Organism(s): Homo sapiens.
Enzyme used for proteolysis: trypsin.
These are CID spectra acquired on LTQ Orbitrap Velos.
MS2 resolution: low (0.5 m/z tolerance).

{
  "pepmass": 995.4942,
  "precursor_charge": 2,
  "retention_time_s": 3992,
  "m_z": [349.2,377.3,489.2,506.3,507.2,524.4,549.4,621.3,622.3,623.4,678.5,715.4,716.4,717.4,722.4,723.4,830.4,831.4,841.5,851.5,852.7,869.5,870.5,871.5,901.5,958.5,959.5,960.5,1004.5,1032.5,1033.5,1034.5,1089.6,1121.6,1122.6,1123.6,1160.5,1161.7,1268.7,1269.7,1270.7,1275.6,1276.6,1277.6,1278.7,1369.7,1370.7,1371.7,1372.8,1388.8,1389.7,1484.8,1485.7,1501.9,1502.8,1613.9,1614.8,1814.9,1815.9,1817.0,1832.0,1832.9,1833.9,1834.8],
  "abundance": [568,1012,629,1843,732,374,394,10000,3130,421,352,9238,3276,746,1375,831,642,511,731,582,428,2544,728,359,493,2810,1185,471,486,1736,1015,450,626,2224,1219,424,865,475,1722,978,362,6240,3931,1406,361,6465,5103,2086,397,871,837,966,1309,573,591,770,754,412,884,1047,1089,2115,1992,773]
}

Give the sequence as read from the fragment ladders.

With m/z 995.4942 and charge 2+, the precursor has a neutral mass of 1988.974 Da.

y ladder, read from the C-terminal end, beginning with water plus a proton (19.018):
y 489.2: +470.2 = a gap, perhaps K(+229.16) + L/I
y 715.4: +226.2 = a gap, perhaps E + P, or L/I + L/I
y 830.4: +115.0 = D
y 901.5: +71.1 = A
y 958.5: +57.0 = G
y 1121.6: +163.1 = Y
y 1268.7: +147.1 = F
y 1369.7: +101.0 = T
y 1484.8: +115.1 = D
y 1613.9: +129.1 = E
Last y -> MH+ (whole peptide): 376.1 = F with the terminal +229.16

The b ions, taken from the N-terminus, build up from a proton (1.007):
b1 377.3: +376.3 = F with the terminal +229.16
b2 506.3: +129.0 = E
b3 621.3: +115.0 = D
b4 722.4: +101.1 = T
b5 869.5: +147.1 = F
b6 1032.5: +163.0 = Y
b7 1089.6: +57.1 = G
b8 1160.5: +70.9 = A
b9 1275.6: +115.1 = D
b10 1388.8: +113.2 = L/I
b11 1501.9: +113.1 = L/I
b 1815.9: +314.0 = a gap, perhaps Q + W
End of the b ladder to MH+ - H2O: 156.1 = R

That gives [TMT6plex]-FEDTFYGADLL[314.0 Da]R; these steps do not settle the rest. Leu and Ile weigh the same, so both are written L.

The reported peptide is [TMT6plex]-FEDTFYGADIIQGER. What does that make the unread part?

QGE accounts for the 314.0 gap (calc. 314.123).
Its calculated mass is 1988.968 Da, and the precursor gives 1988.974.

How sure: near certain
Peak identities: 489.2: y(4), 715.4: y(6), 830.4: y(7), 901.5: y(8), 958.5: y(9), 1121.6: y(10), 1268.7: y(11), 1369.7: y(12), 1484.8: y(13), 1613.9: y(14), 377.3: b(1), 506.3: b(2), 621.3: b(3), 722.4: b(4), 869.5: b(5), 1032.5: b(6), 1089.6: b(7), 1160.5: b(8), 1275.6: b(9), 1388.8: b(10), 1501.9: b(11), 1815.9: b(14), 851.5: b(5)-18, 349.2: a(1), 841.5: a(5), 1004.5: a(6), 507.2: b(2) 13C, 622.3: b(3) 13C, 716.4: y(6) 13C, 723.4: b(4) 13C, 870.5: b(5) 13C, 959.5: y(9) 13C, 1033.5: b(6) 13C, 1122.6: y(10) 13C, 1161.7: b(8) 13C, 1269.7: y(11) 13C, 1276.6: b(9) 13C, 1370.7: y(12) 13C, 1389.7: b(10) 13C, 1502.8: b(11) 13C, 1614.8: y(14) 13C, 1817.0: b(14) 13C